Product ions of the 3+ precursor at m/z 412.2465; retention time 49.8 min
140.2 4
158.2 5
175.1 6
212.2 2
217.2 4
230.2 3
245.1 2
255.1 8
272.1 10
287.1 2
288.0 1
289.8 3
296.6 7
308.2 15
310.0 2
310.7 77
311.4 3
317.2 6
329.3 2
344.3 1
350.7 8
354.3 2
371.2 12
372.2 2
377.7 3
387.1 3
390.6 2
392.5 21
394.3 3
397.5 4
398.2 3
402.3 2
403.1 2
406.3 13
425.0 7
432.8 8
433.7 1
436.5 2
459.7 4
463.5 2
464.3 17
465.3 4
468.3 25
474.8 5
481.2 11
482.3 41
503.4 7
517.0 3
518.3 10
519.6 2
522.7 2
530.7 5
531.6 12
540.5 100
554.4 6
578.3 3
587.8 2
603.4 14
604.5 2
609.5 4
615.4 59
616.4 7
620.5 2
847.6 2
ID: (tmt)-SFRPFVPR (almost certain, 99%)
Mods: a TMT 6/10/11-plex tag on the N-terminus; Formula: C56[13C]4H92N15[15N]O12; Monoisotopic mass: 1233.7185 Da; Precursor error: -0.7 ppm; Matched intensity: 51%; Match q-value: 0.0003; Order taken from the database: none
Fragment assignments:
| m/z | ion |
|---|---|
| 175.1 | y1 |
| 255.1 | y2-NH3 |
| 272.1 | y2 |
| 308.2 | y5^2 |
| 310.7 | b3^2 |
| 317.2 | b1 |
| 371.2 | y3 |
| 372.2 | y3 isotope |
| 406.3 | precursor-H2O^3 |
| 432.8 | b5^2 |
| 459.7 | y7^2 |
| 464.3 | b2 |
| 465.3 | b2 isotope |
| 482.3 | b6^2 |
| 518.3 | y4 |
| 603.4 | b3-NH3 |
| 604.5 | b3-NH3 isotope |
| 615.4 | y5 |
| 616.4 | y5 isotope |

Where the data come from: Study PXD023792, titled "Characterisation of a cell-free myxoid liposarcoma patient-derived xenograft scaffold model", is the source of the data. The sample was obtained from Homo sapiens. Sample details: material: decellularised tumour scaffold; clinical group: myxoid liposarcoma. Digestion protease: trypsin. Acquisition: CID on Orbitrap Fusion. Expect fragment mass errors of up to 0.5 m/z.